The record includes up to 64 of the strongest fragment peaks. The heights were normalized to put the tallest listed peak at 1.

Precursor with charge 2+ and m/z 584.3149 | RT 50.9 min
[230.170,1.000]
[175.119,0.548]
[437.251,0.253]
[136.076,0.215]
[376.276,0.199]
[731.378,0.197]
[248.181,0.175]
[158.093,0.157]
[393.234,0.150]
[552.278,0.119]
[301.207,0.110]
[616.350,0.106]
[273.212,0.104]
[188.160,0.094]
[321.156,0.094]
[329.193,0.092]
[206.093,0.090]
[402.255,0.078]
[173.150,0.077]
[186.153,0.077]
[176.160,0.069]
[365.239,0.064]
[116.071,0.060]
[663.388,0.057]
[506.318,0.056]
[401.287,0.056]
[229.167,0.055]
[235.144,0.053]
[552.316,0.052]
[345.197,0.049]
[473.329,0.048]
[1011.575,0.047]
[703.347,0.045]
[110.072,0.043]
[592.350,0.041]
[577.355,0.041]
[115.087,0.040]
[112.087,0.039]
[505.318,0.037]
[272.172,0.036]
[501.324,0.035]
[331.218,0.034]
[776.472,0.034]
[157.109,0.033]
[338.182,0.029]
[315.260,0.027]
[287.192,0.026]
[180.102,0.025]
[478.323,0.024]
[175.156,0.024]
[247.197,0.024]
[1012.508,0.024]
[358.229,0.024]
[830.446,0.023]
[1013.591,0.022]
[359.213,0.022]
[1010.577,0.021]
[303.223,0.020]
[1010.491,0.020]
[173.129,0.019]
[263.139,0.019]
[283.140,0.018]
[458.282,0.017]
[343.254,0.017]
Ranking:
#1 [TMT6plex]-ATVDDVYR (confident, 99%)
Modifications: a TMT 6/10/11-plex tag on the N-terminus
Elemental formula: C48[13C]4H83N12[15N]O17
Intensity explained: 58%
Cleavages seen: 7 of 7
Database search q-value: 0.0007
Taxon: Emiliania huxleyi
Observed mass: 1166.615 Da
Order not shown by the fragments: none
Ions assigned:
y1	175.12
y2	338.18
y3	437.25
y4	552.28
b1	301.21
b2	402.26
b3	501.32
b4	616.35
b5	731.38
b6	830.45
y1-H2O	157.11
y1-NH3	158.09
y2-NH3	321.16
a1	273.21
a3	473.33
imm. R-NH3	112.09
imm. Y	136.08
intact tag	230.17

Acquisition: The sample comes from Emiliania huxleyi. The proteins underwent trypsin digestion. These are HCD spectra acquired on Q Exactive HF.